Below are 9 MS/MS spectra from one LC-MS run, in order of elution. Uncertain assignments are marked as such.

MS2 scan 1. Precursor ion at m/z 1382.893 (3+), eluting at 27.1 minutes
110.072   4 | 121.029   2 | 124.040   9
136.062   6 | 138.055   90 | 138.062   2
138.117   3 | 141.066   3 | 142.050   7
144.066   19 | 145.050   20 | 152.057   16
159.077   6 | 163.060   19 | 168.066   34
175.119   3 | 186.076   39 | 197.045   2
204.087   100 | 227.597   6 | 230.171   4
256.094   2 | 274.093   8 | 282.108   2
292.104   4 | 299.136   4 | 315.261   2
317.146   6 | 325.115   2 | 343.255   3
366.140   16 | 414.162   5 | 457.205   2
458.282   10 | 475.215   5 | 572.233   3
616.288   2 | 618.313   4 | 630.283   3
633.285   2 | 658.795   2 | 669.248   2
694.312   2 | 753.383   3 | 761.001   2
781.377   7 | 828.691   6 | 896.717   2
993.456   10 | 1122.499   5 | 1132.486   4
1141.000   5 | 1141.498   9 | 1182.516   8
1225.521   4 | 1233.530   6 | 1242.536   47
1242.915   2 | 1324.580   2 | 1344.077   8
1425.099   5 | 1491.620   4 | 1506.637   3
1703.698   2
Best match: [TMT6plex]-IDC[Carbamidomethyl]YPDEHGASEANC[Carbamidomethyl]SAR, glycosylated (about 1865 Da of glycan, composition uncertain), taking the precursor as the M+1 isotope peak [90%]
Matched peaks: imm H = 110.07 | ox HexNAc fragment = 138.06 | int(AS-H2O) = 141.07 | ox HexNAc fragment = 144.07 | int(AS) = 159.08 | ox HexNAc-2H2O = 168.07 | y1+ = 175.12 | ox HexNAc-H2O = 186.08 | ox HexNAc = 204.09 | intact tag = 230.17 | a1+ = 315.26 | b1+ = 343.26 | ox HexHexNAc = 366.14 | b2+ = 458.28 | b3+ = 618.31 | b8++ = 630.28 | b9++ = 658.80 | b10++ = 694.31 | a4+ = 753.38 | Y0+++ = 761.00 | b4+ = 781.38 | Y1+++ = 828.69 | b6+ = 993.46 | b7+ = 1122.50 | Y0++ = 1141.00 | Y0++ M+1 = 1141.50 | Y1++ = 1242.54 | Y2++ = 1344.08 | Y3++ = 1425.10

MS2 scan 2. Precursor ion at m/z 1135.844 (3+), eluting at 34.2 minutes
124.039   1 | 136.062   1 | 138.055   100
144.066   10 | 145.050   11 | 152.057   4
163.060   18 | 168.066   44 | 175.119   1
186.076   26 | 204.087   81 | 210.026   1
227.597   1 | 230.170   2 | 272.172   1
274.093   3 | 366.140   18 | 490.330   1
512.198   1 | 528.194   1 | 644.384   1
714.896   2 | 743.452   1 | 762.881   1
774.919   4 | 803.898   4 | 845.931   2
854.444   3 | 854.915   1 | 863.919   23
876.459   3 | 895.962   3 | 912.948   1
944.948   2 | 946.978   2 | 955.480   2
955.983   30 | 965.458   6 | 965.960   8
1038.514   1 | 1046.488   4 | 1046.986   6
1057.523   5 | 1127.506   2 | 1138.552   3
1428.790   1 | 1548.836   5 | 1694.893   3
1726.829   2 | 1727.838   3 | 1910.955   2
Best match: [TMT6plex]-EATIVGENETYPR, glycosylated (about 1696 Da of glycan, composition uncertain), taking the precursor as the M+2 isotope peak [90%]
Matched peaks: ox HexNAc fragment = 138.06 | ox HexNAc fragment = 144.07 | ox HexNAc-2H2O = 168.07 | y1+ = 175.12 | ox HexNAc-H2O = 186.08 | ox HexNAc = 204.09 | intact tag = 230.17 | y2+ = 272.17 | ox HexHexNAc = 366.14 | ox HexHexNAcFuc = 512.20 | ox Hex2HexNAc = 528.19 | b4+ = 644.38 | b5+ = 743.45 | Y0++ = 854.44 | Y1++ = 955.98 | y9-H2O+ = 1046.49 | Y2++ = 1057.52 | Y3++ = 1138.55 | Y1+ = 1910.96

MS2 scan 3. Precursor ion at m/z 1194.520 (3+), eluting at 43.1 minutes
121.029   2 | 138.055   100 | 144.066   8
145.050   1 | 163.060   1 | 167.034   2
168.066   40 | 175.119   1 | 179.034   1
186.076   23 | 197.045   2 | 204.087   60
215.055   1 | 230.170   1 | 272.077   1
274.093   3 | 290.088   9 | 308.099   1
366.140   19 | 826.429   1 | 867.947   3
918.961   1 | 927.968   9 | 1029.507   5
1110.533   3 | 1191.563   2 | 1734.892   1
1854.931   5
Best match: none found

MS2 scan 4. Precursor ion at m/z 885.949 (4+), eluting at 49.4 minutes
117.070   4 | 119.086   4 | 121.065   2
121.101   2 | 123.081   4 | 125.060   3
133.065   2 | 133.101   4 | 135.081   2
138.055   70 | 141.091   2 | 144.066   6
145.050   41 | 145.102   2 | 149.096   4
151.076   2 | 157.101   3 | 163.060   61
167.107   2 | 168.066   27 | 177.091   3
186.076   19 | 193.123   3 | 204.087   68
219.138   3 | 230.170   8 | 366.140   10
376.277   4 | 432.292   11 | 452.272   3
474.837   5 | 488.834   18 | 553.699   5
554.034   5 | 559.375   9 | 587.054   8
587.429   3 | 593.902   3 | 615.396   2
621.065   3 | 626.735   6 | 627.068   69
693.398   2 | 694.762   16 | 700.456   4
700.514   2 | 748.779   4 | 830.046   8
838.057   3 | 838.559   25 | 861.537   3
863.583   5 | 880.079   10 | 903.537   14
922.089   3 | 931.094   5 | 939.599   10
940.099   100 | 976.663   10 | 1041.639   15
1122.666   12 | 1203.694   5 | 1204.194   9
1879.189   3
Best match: [TMT6plex]-K[TMT6plex]IYIPLNK[TMT6plex] plus an N-glycan near 1865 Da; its composition is open [90%]
Matched peaks: ox HexNAc fragment = 138.06 | ox HexNAc fragment = 144.07 | ox HexNAc-2H2O = 168.07 | ox HexNAc-H2O = 186.08 | ox HexNAc = 204.09 | intact tag = 230.17 | ox HexHexNAc = 366.14 | y1+ = 376.28 | b3++ = 432.29 | b4++ = 488.83 | Y0+++ = 559.38 | b1+ = 587.43 | b6++ = 593.90 | Y1+++ = 627.07 | Y2+++ = 694.76 | y4+ = 700.46 | b2+ = 700.51 | Y3+++ = 748.78 | Y0++ = 838.56 | b3+ = 863.58 | Y1++ = 940.10 | b4+ = 976.66 | Y2++ = 1041.64 | Y3++ = 1122.67 | Y4++ = 1203.69 | Y4++ M+1 = 1204.19 | Y1+ = 1879.19

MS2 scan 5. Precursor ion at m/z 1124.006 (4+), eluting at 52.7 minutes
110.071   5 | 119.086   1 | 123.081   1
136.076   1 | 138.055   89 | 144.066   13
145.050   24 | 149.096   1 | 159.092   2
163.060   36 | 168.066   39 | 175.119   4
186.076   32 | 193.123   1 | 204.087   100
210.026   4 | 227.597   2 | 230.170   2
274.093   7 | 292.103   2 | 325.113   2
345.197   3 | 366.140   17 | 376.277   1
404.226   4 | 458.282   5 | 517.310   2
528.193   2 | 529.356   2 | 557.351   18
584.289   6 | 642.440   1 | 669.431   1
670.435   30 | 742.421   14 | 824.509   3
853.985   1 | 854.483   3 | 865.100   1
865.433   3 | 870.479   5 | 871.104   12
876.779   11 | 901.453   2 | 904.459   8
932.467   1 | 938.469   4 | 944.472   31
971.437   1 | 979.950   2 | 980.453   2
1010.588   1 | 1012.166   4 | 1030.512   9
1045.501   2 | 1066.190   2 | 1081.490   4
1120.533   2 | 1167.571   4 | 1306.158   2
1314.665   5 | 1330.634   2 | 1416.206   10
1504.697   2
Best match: [TMT6plex]-DLVIPGWNSSYHC[Carbamidomethyl]QPQITQR, glycosylated (about 1865 Da of glycan, composition uncertain) [90%]
Matched peaks: imm H = 110.07 | imm Y = 136.08 | ox HexNAc fragment = 138.06 | ox HexNAc fragment = 144.07 | imm W = 159.09 | ox HexNAc-2H2O = 168.07 | y1+ = 175.12 | ox HexNAc-H2O = 186.08 | ox HexNAc = 204.09 | intact tag = 230.17 | b1+ = 345.20 | ox HexHexNAc = 366.14 | y3+ = 404.23 | b2+ = 458.28 | y4+ = 517.31 | ox Hex2HexNAc = 528.19 | a3+ = 529.36 | b3+ = 557.35 | y9++ = 584.29 | a4+ = 642.44 | b4+ = 670.44 | y6+ = 742.42 | b6+ = 824.51 | y7+ = 870.48 | Y0+++ = 876.78 | Y1+++ = 944.47 | y16-NH3++ = 971.44 | y16++ = 979.95 | y16++ M+1 = 980.45 | b7+ = 1010.59 | Y2+++ = 1012.17 | y8+ = 1030.51 | Y3+++ = 1066.19 | y9+ = 1167.57 | Y0++ = 1314.67 | y10+ = 1330.63 | Y1++ = 1416.21 | y12+ = 1504.70

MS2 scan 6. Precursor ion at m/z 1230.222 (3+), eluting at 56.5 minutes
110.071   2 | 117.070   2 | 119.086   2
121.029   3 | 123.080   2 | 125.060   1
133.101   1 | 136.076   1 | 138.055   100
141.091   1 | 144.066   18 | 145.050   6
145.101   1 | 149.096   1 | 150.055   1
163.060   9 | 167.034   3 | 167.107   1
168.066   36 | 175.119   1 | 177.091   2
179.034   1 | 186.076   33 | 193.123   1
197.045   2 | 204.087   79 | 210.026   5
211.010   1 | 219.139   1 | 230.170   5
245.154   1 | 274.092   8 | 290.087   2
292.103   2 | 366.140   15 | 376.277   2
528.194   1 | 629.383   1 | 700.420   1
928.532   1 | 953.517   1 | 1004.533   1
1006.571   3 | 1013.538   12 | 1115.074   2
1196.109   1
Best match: [TMT6plex]-ATNLALDAVFNSTTR with an N-glycan of about 1865 Da, composition not settled, taking the precursor as the M+1 isotope peak [90%]
Matched peaks: ox HexNAc fragment = 138.06 | ox HexNAc fragment = 144.07 | ox HexNAc-2H2O = 168.07 | y1+ = 175.12 | ox HexNAc-H2O = 186.08 | ox HexNAc = 204.09 | intact tag = 230.17 | ox HexHexNAc = 366.14 | ox Hex2HexNAc = 528.19 | b4+ = 629.38 | b5+ = 700.42 | b7+ = 928.53 | Y1++ = 1013.54 | Y2++ = 1115.07 | Y3++ = 1196.11

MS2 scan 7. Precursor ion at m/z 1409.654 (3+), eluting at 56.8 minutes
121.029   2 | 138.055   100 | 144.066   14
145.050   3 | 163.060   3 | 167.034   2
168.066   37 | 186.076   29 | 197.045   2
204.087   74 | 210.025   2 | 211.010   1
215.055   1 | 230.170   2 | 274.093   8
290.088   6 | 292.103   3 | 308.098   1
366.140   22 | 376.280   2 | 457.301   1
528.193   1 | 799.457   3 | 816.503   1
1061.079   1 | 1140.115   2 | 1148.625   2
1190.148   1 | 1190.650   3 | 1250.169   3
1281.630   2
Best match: none found

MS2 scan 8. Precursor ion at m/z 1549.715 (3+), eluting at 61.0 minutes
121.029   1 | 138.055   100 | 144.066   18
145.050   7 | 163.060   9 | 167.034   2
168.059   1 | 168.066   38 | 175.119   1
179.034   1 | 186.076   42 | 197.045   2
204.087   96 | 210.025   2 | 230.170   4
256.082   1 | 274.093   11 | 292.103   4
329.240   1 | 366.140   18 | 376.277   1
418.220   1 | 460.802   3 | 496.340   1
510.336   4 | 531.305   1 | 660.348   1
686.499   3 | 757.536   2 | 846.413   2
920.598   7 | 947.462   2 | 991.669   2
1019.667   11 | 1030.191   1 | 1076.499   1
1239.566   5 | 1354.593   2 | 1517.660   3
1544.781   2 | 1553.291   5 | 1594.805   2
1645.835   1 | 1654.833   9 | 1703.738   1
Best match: [TMT6plex]-VK[TMT6plex]AYVPNATWYDYETGEELGWR plus an N-glycan near 1541 Da; its composition is open, taking the precursor as the M+1 isotope peak [90%]
Matched peaks: ox HexNAc fragment = 138.06 | ox HexNAc fragment = 144.07 | ox HexNAc-2H2O = 168.07 | y1+ = 175.12 | ox HexNAc-H2O = 186.08 | ox HexNAc = 204.09 | intact tag = 230.17 | b1+ = 329.24 | ox HexHexNAc = 366.14 | y3+ = 418.22 | b4++ = 460.80 | b5++ = 510.34 | y4+ = 531.31 | y5+ = 660.35 | b2+ = 686.50 | b3+ = 757.54 | y7+ = 846.41 | b4+ = 920.60 | y8+ = 947.46 | a5+ = 991.67 | b5+ = 1019.67 | y9+ = 1076.50 | y10+ = 1239.57 | y11+ = 1354.59 | y12+ = 1517.66 | Y0++ = 1553.29 | Y1++ = 1654.83 | y13+ = 1703.74

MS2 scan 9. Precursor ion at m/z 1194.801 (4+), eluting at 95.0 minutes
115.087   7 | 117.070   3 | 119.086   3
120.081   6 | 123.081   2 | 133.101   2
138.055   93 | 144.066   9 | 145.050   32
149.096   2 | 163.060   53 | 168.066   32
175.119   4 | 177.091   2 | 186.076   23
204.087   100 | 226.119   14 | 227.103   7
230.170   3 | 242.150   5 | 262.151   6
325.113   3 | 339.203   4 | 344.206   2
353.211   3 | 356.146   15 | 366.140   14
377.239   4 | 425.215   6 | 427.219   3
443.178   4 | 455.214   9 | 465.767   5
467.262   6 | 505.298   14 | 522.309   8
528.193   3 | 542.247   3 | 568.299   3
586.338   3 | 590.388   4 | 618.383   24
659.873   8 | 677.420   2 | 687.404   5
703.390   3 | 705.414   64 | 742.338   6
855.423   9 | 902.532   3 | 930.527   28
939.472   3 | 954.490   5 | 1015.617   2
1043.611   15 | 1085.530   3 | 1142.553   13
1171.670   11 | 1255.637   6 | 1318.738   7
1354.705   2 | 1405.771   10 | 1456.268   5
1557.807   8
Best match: [TMT6plex]-FQISPQLQFSPEEVLGMVLN[Glycan:HexNAc2Hex9]YSR [90%]
Bond coverage: 13 of 22
From protein: Hypoxia up-regulated protein 1 (Hyou1, Q9JKR6)
Order taken from the database: P5-Q6, P11-L15, G16-N20
Matched peaks: imm F = 120.08 | ox HexNAc fragment = 138.06 | ox HexNAc fragment = 144.07 | ox HexNAc-2H2O = 168.07 | y1+ = 175.12 | ox HexNAc-H2O = 186.08 | ox HexNAc = 204.09 | int(PQ) = 226.12 | int(PE) = 227.10 | intact tag = 230.17 | int(QI) = 242.15 | y2+ = 262.15 | int(PQL) = 339.20 | int(PEE) = 356.15 | ox HexHexNAc = 366.14 | b1+ = 377.24 | y3+ = 425.22 | int(SPEE) = 443.18 | int(PEEV) = 455.21 | int(PQLQ) = 467.26 | b2+ = 505.30 | ox Hex2HexNAc = 528.19 | int(PEEVL) = 568.30 | a3+ = 590.39 | b3+ = 618.38 | a4+ = 677.42 | b4-H2O+ = 687.40 | b4+ = 705.41 | a6+ = 902.53 | b6+ = 930.53 | y8+ = 939.47 | a7+ = 1015.62 | b7+ = 1043.61 | b8+ = 1171.67 | b9+ = 1318.74 | b10+ = 1405.77 | Y0++ = 1456.27 | Y1++ = 1557.81

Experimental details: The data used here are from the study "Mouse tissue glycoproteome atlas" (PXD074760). Organism(s): Mus musculus. Sample details: strain: C57BL/6N; material: small intestine; extract: glycopeptide enriched (ZIC-HILIC); sex: 5 male and 5 female mice plus pooled reference in one TMT set. Digestion enzyme: trypsin. Which instrument and fragmentation? Orbitrap Exploris 240 and HCD.